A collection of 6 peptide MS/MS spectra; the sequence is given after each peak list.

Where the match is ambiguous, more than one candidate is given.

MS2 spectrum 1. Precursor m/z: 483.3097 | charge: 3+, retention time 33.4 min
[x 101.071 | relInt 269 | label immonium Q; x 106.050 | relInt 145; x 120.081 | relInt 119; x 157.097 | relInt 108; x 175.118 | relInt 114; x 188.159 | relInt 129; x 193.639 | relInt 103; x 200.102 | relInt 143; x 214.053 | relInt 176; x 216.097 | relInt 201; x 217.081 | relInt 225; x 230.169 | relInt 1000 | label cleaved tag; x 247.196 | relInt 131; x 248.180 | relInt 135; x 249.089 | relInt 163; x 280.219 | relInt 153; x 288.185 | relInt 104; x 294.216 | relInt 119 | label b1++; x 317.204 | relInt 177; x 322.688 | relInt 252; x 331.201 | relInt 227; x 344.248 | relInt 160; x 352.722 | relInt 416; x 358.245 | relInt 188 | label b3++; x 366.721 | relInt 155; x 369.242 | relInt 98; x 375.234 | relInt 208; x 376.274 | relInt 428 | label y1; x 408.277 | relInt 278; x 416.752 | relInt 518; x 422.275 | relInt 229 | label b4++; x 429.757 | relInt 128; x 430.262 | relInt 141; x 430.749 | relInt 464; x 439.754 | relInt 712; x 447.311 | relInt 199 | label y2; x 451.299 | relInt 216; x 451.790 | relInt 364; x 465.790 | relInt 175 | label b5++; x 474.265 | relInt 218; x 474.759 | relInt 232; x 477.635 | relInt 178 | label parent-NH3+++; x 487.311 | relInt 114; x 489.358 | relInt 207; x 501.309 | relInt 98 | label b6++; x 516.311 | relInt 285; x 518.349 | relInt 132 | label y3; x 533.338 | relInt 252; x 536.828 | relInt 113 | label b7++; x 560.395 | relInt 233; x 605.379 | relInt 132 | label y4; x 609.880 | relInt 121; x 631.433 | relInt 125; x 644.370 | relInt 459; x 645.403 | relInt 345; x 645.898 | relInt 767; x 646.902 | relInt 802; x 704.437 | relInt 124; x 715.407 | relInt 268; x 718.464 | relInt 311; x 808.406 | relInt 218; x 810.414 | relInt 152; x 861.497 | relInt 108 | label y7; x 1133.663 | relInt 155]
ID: (tmt)-K(tmt)AGQSAAK(tmt) - 90%
Elemental formula: C55[13C]12H117N14[15N]3O17; Error: -3.7 ppm

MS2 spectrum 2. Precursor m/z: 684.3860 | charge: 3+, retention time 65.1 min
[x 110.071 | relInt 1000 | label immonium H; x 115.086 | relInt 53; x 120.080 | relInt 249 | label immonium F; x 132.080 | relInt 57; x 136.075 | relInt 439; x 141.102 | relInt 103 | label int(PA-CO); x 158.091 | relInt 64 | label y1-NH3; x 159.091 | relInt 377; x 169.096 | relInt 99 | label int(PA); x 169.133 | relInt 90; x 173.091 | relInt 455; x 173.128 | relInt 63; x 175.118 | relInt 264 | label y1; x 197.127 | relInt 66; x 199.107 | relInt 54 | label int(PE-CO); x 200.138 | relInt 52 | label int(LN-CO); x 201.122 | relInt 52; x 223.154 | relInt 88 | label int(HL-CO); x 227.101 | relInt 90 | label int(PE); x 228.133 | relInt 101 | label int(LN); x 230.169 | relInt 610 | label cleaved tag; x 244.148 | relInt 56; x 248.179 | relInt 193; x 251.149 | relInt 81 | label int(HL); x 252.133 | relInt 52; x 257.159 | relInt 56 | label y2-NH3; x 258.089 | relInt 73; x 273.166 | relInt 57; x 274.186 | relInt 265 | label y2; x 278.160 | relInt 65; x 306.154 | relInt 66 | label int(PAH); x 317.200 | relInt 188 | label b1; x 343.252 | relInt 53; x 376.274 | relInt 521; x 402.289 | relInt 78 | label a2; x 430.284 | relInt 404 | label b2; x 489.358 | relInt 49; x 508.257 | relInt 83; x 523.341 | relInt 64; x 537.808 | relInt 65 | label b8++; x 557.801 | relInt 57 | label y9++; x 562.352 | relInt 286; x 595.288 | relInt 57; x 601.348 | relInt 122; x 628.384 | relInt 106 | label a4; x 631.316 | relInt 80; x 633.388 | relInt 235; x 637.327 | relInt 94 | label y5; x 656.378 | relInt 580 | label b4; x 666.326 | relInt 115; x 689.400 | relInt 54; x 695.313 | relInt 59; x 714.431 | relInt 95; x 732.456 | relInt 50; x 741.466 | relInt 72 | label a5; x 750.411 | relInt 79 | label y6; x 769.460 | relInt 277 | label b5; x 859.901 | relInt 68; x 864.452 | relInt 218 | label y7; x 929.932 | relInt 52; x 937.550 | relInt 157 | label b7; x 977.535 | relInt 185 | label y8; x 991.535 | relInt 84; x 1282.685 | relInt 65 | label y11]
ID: (tmt)-SLPEIPAHLNIFSEVR - 99%
Elemental formula: C91[13C]4H152N23[15N]O26; Error: -2.6 ppm

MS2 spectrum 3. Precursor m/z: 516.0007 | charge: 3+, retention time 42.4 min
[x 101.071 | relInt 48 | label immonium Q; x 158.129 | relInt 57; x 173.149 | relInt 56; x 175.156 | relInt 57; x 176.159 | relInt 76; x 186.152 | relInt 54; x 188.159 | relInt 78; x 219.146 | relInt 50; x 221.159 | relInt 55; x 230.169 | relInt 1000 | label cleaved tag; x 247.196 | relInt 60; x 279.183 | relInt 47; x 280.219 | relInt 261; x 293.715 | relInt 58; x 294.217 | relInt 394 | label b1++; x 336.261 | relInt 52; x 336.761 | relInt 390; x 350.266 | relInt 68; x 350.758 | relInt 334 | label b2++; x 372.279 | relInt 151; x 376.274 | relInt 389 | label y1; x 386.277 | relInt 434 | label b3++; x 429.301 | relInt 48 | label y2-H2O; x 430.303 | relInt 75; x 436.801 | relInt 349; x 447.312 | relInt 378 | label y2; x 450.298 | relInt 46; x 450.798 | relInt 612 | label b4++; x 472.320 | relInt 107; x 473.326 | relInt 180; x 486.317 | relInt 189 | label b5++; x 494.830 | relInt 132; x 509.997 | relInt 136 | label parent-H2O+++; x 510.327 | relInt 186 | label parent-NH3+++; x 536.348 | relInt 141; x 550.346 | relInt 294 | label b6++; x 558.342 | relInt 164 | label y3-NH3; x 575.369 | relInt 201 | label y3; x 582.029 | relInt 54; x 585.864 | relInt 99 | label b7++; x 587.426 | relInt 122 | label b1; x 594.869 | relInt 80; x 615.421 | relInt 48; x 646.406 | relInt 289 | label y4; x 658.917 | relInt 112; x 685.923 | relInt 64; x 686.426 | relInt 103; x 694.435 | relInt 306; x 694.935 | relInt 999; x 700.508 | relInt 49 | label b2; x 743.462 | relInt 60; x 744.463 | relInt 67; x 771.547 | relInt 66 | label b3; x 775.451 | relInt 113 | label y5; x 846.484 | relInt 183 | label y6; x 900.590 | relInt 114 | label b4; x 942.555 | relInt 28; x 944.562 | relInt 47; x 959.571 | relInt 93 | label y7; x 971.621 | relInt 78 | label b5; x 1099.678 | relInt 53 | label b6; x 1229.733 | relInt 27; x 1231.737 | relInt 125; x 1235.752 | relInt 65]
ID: (tmt)-K(tmt)IAEAQAK(tmt) - 99%
Elemental formula: C61[13C]12H127N14[15N]3O18; Error: -3.6 ppm

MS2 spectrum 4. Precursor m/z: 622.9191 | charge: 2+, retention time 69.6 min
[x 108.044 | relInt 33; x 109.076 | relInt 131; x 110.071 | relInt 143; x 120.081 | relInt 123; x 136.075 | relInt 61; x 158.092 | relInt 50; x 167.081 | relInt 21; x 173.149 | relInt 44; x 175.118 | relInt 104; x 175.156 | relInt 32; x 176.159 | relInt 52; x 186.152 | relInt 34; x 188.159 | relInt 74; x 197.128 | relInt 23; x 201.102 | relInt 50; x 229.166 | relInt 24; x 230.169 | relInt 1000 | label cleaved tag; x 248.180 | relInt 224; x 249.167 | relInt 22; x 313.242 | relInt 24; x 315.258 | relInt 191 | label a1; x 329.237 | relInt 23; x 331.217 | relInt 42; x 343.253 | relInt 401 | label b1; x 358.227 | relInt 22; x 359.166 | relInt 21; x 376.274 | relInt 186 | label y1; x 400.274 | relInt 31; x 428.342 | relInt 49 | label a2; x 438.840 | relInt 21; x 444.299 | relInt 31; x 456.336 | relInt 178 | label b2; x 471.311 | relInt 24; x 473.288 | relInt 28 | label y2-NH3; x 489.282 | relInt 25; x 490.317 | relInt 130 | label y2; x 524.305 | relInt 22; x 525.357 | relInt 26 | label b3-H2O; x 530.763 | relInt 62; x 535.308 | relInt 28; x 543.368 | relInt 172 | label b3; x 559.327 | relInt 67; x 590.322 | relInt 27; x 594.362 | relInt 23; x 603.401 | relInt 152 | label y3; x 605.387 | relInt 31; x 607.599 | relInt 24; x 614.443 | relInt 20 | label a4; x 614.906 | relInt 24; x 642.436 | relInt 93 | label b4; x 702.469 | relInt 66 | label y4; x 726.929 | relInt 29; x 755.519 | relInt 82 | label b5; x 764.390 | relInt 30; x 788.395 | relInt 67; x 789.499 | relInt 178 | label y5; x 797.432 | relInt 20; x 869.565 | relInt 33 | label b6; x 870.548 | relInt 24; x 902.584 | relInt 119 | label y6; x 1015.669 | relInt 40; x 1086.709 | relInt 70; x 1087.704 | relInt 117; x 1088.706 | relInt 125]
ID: (tmt)-LISVLNK(tmt) - 99%
Elemental formula: C52[13C]8H107N11[15N]2O14; Error: -2.7 ppm

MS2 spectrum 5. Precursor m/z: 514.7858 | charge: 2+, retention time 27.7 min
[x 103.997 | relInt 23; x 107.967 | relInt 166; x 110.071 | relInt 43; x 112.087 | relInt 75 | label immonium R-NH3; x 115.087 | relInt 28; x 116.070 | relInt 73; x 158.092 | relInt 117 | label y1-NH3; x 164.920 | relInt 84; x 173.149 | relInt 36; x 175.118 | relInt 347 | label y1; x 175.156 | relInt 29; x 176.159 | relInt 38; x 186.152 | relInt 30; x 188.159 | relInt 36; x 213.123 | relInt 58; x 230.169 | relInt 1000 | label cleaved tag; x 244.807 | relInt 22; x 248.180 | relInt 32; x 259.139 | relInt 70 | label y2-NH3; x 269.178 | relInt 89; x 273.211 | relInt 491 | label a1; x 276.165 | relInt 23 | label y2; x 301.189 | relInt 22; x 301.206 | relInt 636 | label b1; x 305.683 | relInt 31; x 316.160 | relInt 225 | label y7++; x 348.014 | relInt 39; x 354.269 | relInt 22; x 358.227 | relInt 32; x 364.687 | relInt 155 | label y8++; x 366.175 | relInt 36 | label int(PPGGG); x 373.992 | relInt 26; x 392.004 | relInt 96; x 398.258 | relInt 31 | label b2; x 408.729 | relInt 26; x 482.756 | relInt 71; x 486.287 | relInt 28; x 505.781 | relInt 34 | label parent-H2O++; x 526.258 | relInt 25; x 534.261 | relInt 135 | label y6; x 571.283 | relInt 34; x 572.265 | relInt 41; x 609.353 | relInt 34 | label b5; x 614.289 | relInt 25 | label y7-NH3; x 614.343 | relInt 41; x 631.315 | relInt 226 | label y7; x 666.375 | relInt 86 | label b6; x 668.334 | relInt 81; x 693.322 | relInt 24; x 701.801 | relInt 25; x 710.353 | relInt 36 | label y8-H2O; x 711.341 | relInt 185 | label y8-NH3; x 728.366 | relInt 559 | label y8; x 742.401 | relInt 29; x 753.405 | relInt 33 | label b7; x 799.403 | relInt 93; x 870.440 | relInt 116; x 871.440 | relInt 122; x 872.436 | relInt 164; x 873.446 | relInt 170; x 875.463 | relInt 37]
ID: (tmt)-APPGGGSTR - 99%
Elemental formula: C40[13C]4H74N13[15N]O14; Error: -4.2 ppm

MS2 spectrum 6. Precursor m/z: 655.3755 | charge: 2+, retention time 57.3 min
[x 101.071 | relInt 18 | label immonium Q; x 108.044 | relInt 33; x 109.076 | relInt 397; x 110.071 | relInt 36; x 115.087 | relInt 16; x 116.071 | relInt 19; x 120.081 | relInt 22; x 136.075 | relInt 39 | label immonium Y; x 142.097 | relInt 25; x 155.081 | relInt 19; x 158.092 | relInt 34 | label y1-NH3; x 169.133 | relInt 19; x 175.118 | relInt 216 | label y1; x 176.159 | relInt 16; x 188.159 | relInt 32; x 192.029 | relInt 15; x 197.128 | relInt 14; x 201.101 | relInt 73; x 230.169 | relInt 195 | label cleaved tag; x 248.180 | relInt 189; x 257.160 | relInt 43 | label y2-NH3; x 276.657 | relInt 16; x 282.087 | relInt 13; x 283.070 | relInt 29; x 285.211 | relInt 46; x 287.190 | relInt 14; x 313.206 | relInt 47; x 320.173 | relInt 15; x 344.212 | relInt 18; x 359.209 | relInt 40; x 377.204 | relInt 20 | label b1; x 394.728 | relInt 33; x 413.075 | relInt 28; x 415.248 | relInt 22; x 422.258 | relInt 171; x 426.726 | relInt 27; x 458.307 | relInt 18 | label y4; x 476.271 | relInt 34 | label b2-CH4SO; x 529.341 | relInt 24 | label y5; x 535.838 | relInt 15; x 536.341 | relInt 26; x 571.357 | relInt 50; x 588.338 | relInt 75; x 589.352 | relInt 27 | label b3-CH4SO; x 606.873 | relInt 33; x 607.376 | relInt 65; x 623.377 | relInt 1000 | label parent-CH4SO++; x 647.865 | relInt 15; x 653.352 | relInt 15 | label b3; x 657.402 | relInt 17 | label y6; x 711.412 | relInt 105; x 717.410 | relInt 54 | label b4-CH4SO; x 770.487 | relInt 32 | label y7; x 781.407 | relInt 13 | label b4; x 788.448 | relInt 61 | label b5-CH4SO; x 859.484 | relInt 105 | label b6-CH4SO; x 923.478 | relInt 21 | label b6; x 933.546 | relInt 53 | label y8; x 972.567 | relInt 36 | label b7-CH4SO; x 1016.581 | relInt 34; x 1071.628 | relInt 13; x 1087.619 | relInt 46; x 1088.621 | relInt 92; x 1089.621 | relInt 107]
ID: (tmt)-M(ox)YLQAAIVR - 90%
Elemental formula: C56[13C]4H101N14[15N]O15S; Error: -4.8 ppm

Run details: Sample organism: Mus musculus. Conditions of this sample: material: CD4+ T cell blasts; extract: streptavidin affinity purification; mixed: p110δ-AviTag vs control pull-down, unstimulated vs TCR-stimulated. The digesting enzyme was trypsin. Instrument and fragmentation method: Q Exactive Plus, HCD.